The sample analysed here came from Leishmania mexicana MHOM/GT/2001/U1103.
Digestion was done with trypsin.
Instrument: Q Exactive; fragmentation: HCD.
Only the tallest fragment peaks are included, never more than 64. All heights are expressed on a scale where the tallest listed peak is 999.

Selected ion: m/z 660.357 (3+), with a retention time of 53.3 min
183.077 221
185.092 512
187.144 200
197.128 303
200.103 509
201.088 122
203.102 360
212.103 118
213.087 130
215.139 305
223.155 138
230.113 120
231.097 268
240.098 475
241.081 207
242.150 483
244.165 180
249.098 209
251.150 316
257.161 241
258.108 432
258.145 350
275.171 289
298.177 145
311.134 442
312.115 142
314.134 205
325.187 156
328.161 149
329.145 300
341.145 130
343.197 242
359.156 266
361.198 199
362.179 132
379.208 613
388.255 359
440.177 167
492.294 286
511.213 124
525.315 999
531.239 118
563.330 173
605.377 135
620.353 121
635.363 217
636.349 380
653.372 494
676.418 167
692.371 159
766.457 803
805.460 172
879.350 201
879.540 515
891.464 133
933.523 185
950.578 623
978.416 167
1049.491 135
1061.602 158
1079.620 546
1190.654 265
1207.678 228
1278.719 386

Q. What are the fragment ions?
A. 275.17: y2 +QK; 388.26: y3 +L; 525.32: y4 +H; 653.37: y5 +Q; 766.46: y6 +L; 879.54: y7 +L; 950.58: y8 +A; 1079.62: y9 +E; 1207.68: y10 +Q; 1278.72: y11 +A; 242.15: b3 +GAL; 343.20: b4 +T; 257.16: y2-H2O; 258.15: y2-NH3; 636.35: y5-NH3; 1061.60: y9-H2O; 1190.65: y10-NH3; 325.19: b4-H2O; 183.08: int. EA-H2O; 185.09: int. TT-H2O; 187.14: int. LT-CO; 197.13: int. LT-H2O; 200.10: int. QA; 201.09: int. EA; 203.10: int. TT; 213.09: int. TE-H2O; 215.14: int. LT; 223.16: int. HL-CO; 230.11: int. EQ-CO; 231.10: int. TE; 240.10: int. EQ-H2O; 251.15: int. HL; 258.11: int. EQ; 311.13: int. EQA-H2O; 328.16: int. QAQ; 329.15: int. EQA; 341.15: int. TEQ-H2O; 359.16: int. TEQ; 379.21: int. LQH; 492.29: int. LLQH

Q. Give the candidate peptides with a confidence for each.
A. GALTTEQAQEALLQHLQK (99%)

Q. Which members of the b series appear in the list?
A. b3 and b4.

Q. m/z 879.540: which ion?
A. The signal at m/z 879.540 corresponds to y7, namely the last 7 residues (LLQHLQK), charge 1+.

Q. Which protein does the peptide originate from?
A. MIF4G domain-containing protein (LMXM_10_1080, E9ANB8), residues 519 to 536.